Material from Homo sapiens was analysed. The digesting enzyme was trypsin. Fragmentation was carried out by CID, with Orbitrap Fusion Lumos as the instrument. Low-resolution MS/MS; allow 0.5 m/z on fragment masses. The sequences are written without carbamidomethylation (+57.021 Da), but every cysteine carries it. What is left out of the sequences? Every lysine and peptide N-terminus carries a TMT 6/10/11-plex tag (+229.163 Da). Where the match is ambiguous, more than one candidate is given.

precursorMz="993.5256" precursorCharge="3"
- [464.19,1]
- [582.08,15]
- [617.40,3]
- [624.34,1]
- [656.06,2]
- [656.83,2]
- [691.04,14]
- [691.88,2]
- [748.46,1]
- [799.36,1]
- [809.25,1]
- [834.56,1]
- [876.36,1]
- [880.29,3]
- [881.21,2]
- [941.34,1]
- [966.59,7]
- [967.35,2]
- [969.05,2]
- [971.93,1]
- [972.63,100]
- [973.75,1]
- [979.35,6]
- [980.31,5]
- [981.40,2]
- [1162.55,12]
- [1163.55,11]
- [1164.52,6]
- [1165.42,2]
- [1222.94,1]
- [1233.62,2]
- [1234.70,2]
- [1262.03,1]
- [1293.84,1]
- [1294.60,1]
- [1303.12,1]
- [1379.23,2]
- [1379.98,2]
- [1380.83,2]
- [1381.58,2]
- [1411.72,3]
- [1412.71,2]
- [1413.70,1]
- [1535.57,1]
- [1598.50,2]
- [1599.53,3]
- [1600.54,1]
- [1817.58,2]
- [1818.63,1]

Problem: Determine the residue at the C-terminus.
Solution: K, lysine.

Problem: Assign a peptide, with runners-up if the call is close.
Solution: YAACNAVGQM[Oxidation]ATDFAPGFQKK
Assignment confidence: very strong

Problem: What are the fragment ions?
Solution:
- y6, 1162.55
- y6^2+, 582.08
- y7, 1233.62
- y7^2+, 617.40
- y8^2+, 691.04
- b6, 880.29
- b7, 979.35
- b6 iso1, 881.21
- y7 iso1, 1234.70

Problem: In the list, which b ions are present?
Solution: b6 and b7.

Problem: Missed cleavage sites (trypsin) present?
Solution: The count is 1, after K20.